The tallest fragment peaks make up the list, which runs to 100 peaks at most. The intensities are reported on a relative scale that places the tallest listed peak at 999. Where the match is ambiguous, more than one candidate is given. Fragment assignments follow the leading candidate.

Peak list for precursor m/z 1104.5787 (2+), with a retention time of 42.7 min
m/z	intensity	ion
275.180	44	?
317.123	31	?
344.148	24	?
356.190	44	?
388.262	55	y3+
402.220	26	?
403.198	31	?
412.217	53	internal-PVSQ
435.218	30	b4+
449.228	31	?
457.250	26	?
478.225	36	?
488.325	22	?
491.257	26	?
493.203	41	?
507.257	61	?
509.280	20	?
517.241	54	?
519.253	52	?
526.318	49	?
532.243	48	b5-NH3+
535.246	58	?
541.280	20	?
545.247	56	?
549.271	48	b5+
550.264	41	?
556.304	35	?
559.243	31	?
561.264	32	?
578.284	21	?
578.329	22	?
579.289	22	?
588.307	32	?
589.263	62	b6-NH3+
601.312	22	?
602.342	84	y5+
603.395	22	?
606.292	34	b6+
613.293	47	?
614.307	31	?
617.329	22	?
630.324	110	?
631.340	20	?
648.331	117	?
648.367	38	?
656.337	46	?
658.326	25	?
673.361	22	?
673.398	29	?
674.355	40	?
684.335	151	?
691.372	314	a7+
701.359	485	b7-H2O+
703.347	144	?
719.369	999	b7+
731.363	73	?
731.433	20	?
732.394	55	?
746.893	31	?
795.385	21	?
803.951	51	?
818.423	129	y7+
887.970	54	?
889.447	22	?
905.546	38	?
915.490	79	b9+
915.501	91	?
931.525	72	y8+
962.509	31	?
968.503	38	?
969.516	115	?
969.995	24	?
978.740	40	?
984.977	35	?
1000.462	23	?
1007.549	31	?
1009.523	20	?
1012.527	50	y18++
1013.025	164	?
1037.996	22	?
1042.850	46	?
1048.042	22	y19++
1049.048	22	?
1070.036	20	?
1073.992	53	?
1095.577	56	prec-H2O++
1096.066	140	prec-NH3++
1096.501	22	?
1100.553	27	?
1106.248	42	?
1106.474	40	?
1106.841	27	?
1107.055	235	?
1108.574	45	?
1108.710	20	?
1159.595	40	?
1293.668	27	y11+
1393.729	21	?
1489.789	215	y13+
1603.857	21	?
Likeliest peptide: LASYNGIPVSQFLSEDVLQK - high
PTMs: none; Calculated monoisotopic mass: 2207.1474 Da; Error: -2.1 ppm; Explained intensity: 46%; Cleavages seen: 11 of 19; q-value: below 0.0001; Measured neutral mass: 2207.143 Da; Order taken from the database: S3-Y4, P8-V9, S10-F12, S14-E15, D16-V17, L18-K20

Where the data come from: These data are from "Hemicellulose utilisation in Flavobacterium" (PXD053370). organism=Flavobacterium sp. F52. The protease here was trypsin. Acquisition was done on Orbitrap Fusion.